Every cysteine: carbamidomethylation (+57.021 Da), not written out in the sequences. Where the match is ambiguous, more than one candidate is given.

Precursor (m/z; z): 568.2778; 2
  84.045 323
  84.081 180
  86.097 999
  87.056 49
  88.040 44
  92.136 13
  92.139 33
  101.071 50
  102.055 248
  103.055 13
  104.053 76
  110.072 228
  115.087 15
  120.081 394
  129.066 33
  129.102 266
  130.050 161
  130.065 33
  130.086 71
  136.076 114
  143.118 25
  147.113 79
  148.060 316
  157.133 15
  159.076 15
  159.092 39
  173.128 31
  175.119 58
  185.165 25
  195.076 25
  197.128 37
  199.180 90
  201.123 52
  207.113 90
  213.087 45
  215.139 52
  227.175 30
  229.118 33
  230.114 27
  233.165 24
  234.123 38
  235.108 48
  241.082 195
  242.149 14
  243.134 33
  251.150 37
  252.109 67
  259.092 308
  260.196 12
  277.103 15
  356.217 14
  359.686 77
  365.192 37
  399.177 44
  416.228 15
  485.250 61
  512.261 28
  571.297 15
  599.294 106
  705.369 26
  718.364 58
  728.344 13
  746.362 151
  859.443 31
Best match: SFIHNFIEE
Confidence: 0.99
PTMs: none; Formula: C53H74N12O16; Share of listed intensity explained: 67%; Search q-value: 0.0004; From protein: Ribonuclease HII (rnhB, A0AAQ2UDH7); Residues: 272-280; Residues the ladder does not order: S1-F2, I3-H4
Interpreted peaks:
mz,ion
148.060,y1
277.103,y2
235.108,b2
485.250,b4
599.294,b5
746.362,b6
859.443,b7
130.050,y1-18
259.092,y2-18
234.123,b4-18^2
728.344,b6-18
207.113,a2
571.297,a5
718.364,a6
215.139,internal-IE-28
243.134,internal-IE
251.150,internal-IH
252.109,internal-HN
365.192,internal-IHN
399.177,internal-HNF
512.261,internal-FIHN
84.045,imm. E-18
86.097,imm. L/I
87.056,imm. N
102.055,imm. E
110.072,imm. H
120.081,imm. F

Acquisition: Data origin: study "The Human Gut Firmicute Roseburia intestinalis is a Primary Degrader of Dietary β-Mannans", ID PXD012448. Organism: Roseburia intestinalis L1-82. The proteins were cleaved with trypsin. Instrument: Q Exactive, HCD.